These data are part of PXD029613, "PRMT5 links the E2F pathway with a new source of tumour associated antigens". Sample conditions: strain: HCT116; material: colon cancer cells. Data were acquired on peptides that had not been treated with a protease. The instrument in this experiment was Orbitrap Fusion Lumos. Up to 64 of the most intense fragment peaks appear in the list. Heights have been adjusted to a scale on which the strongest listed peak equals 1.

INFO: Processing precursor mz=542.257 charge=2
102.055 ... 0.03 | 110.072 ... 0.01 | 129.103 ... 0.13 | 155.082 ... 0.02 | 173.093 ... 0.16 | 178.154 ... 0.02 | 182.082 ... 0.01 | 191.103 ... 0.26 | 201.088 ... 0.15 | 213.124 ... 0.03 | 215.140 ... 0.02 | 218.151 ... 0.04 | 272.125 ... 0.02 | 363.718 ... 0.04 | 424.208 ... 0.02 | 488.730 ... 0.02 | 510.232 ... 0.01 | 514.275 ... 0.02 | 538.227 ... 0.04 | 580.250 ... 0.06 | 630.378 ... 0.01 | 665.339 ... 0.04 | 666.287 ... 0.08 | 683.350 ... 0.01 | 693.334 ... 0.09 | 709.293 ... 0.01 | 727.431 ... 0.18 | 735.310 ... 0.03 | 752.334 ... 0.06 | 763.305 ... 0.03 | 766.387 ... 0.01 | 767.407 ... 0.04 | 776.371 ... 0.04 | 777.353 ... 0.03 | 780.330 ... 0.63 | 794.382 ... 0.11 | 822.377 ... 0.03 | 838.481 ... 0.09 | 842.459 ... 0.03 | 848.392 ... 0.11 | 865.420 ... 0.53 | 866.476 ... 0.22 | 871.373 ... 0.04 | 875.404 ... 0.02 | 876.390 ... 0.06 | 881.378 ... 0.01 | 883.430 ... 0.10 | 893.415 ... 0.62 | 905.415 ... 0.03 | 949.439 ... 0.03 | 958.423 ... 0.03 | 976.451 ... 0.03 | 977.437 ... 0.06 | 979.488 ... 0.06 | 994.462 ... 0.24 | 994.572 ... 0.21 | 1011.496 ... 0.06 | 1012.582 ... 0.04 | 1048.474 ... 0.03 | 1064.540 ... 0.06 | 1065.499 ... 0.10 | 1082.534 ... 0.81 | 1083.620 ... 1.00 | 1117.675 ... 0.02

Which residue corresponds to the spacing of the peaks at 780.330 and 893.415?
With a residue mass of 113.084, leucine or isoleucine (L/I) matches the gap of 113.085.

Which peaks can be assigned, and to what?
191.103 -> y2 +TA | 683.350 -> y6 | 883.430 -> y8 +AE | 201.088 -> b2 +AE | 272.125 -> b3 +A | 538.227 -> b5 +EH | 666.287 -> b6 +Q | 780.330 -> b7 +N | 893.415 -> b8 +L | 994.462 -> b9 +T | 665.339 -> y6-H2O | 794.382 -> y7-H2O | 865.420 -> y8-H2O | 763.305 -> b7-NH3 | 875.404 -> b8-H2O | 876.390 -> b8-NH3 | 976.451 -> b9-H2O | 977.437 -> b9-NH3 | 488.730 -> b9-H2O^2 | 173.093 -> a2 | 510.232 -> a5 | 752.334 -> a7 | 215.140 -> internal LT | 102.055 -> Imm-E | 110.072 -> Imm-H

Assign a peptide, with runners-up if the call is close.
AEAEHQNLTA - secure, 99%

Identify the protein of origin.
PR domain zinc finger protein 15 (PRDM15, P57071), residues 124 to 133.

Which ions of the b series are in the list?
b2, b3, b5, b6, b7, b8 and b9.

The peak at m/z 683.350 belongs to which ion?
Assignment for m/z 683.350: y6, i.e. the last 6 residues (HQNLTA), charge 1+.